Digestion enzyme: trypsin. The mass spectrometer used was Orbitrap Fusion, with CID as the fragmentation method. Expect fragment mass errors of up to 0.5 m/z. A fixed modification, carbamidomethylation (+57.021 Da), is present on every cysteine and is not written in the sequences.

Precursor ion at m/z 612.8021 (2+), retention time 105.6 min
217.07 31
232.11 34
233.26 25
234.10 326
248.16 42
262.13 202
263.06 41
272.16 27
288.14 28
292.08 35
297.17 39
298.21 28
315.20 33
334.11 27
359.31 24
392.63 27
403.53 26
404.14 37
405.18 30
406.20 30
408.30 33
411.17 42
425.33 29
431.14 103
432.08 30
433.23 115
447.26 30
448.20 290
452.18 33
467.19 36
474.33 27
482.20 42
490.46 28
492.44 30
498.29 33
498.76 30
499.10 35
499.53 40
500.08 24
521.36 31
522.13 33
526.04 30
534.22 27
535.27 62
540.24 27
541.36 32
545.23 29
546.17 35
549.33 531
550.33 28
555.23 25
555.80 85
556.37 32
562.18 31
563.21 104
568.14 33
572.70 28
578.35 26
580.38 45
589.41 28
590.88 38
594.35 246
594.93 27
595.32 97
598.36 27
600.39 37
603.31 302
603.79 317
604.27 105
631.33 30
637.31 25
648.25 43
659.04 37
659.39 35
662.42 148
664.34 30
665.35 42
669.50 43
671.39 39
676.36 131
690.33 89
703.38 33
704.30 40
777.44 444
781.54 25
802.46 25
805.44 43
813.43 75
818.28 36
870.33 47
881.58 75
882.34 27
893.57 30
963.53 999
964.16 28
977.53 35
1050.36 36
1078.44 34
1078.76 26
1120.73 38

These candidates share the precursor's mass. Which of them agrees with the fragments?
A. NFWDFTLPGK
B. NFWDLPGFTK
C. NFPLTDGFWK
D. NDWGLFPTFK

Choose B, NFWDLPGFTK. Matched b and y ion counts: 9 for A, 14 for B, 7 for C and 5 for D.

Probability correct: 0.99
Annotation: 248.16 -> y2 +TK; 452.18 -> y4 +GF; 549.33 -> y5 +P; 662.42 -> y6 +L; 777.44 -> y7 +D; 963.53 -> y8 +W; 555.80 -> y9^2 +F; 262.13 -> b2 +NF; 448.20 -> b3 +W; 563.21 -> b4 +D; 676.36 -> b5 +L; 977.53 -> b8 +PGF; 1078.44 -> b9 +T; 431.14 -> b3-NH3; 545.23 -> b4-H2O; 546.17 -> b4-NH3; 659.39 -> b5-NH3; 813.43 -> b7-NH3; 234.10 -> a2; 535.27 -> a4; 603.79 -> prec-H2O^2; 432.08 -> b3-NH3 M+1; 550.33 -> y5 M+1